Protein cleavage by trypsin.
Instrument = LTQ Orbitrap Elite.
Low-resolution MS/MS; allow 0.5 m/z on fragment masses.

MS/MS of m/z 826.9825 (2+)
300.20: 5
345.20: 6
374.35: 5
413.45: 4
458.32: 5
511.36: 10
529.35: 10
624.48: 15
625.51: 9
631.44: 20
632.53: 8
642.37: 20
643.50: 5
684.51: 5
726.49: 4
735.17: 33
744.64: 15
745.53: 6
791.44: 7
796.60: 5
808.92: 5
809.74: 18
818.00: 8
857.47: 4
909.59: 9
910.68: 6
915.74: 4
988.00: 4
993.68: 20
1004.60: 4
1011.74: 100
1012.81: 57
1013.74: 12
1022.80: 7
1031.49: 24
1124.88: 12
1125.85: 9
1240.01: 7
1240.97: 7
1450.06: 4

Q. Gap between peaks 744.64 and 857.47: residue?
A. Delta = 112.83; match: leucine or isoleucine (L/I) (residue mass 113.08).

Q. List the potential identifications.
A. AITQDLPGLLGSLGLGK (confident, 99%)

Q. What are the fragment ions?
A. y3-NH3 300.20, y4 374.35, b5-H2O 511.36, b5 529.35, b6-H2O 624.48, y7 631.44, y7 13C 632.53, b6 642.37, b6 13C 643.50, y14++ 684.51, y15++ 735.17, y8 744.64, y8 13C 745.53, y16++ 791.44, b8 796.60, precursor-H2O++ 818.00, y9 857.47, b9 909.59, b9 13C 910.68, y11-H2O 993.68, b10-H2O 1004.60, y11 1011.74, y11 13C 1012.81, b10 1022.80, y12 1124.88, y12 13C 1125.85, y13 1240.01, b15 1450.06